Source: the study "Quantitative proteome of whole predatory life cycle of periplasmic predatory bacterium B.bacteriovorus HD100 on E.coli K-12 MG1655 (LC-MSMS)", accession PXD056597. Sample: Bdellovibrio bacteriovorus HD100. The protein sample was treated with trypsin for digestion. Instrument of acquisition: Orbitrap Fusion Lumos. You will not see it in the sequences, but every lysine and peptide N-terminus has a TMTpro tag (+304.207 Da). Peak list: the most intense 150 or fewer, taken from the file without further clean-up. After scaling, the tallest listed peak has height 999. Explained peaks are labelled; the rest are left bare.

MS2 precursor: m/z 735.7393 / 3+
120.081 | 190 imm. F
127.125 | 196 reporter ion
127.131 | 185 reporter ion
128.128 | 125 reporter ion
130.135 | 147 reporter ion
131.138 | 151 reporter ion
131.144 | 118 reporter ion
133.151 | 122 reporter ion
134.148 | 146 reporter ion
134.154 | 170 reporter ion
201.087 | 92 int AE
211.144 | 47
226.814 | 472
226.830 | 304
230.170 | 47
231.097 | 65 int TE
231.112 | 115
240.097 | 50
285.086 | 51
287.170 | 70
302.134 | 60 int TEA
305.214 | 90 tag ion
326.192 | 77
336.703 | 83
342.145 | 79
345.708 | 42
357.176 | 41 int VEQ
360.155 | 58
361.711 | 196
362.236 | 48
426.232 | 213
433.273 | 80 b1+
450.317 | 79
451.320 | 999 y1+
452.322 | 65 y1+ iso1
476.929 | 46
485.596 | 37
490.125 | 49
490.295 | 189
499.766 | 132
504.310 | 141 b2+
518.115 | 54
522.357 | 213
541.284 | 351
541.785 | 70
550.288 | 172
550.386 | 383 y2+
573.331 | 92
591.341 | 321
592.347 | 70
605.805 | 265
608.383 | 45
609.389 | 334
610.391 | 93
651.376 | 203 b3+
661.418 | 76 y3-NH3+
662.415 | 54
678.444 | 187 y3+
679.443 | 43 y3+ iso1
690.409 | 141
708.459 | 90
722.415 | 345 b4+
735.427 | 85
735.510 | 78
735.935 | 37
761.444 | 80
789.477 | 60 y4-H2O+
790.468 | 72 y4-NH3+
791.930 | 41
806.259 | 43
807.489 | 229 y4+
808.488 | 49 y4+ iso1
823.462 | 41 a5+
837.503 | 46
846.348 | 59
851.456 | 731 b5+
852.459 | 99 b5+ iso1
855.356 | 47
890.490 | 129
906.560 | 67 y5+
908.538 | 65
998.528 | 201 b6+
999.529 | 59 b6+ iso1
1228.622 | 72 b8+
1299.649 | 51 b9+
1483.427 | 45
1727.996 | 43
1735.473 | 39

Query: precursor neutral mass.
2204.196 Da, from (m/z − 1.00728) × 3.

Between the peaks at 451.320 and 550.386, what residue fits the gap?
The gap comes to 99.066. The residue that fits is valine (V), residue mass 99.068.

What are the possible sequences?
1) QAFAEFTEAVEQVK - 99%

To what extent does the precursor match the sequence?
Since the calculated m/z is 735.7398, the error works out to -0.6 ppm.

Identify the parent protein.
FusA/NodT family protein (Bd0707, Q6MPY1), residues 345 to 358.